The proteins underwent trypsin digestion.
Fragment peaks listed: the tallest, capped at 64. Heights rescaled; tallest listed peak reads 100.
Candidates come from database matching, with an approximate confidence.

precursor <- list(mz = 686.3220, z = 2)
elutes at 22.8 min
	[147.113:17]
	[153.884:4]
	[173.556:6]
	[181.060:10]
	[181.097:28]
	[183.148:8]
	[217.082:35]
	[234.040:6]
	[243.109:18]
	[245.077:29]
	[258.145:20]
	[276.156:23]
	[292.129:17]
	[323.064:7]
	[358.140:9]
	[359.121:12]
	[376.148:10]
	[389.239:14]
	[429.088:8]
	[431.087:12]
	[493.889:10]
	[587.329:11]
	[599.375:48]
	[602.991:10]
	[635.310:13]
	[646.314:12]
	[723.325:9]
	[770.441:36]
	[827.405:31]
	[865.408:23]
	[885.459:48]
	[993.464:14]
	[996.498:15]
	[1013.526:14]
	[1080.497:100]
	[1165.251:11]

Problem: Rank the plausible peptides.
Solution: DENQDGNPLIEK 0.99

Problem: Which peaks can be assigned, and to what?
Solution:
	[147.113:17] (y1)
	[153.884:4] (n/a)
	[173.556:6] (n/a)
	[181.060:10] (n/a)
	[181.097:28] (n/a)
	[183.148:8] (n/a)
	[217.082:35] (a2)
	[234.040:6] (n/a)
	[243.109:18] (internal NQ)
	[245.077:29] (b2)
	[258.145:20] (y2-H2O)
	[276.156:23] (y2)
	[292.129:17] (n/a)
	[323.064:7] (n/a)
	[358.140:9] (n/a)
	[359.121:12] (b3)
	[376.148:10] (n/a)
	[389.239:14] (y3)
	[429.088:8] (n/a)
	[431.087:12] (n/a)
	[493.889:10] (n/a)
	[587.329:11] (n/a)
	[599.375:48] (y5)
	[602.991:10] (n/a)
	[635.310:13] (n/a)
	[646.314:12] (n/a)
	[723.325:9] (n/a)
	[770.441:36] (y7)
	[827.405:31] (n/a)
	[865.408:23] (n/a)
	[885.459:48] (n/a)
	[993.464:14] (n/a)
	[996.498:15] (y9-NH3)
	[1013.526:14] (y9)
	[1080.497:100] (n/a)
	[1165.251:11] (n/a)

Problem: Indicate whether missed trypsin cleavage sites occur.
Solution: Zero.

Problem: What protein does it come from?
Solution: (thale cress) hypothetical protein (AT9943_LOCUS2835, A0A7G2DXR5), residues 94 to 105; number of other genes with the same peptide: 5.

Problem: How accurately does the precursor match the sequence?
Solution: The mass error is -1.4 ppm, as the calculated m/z is 686.3230.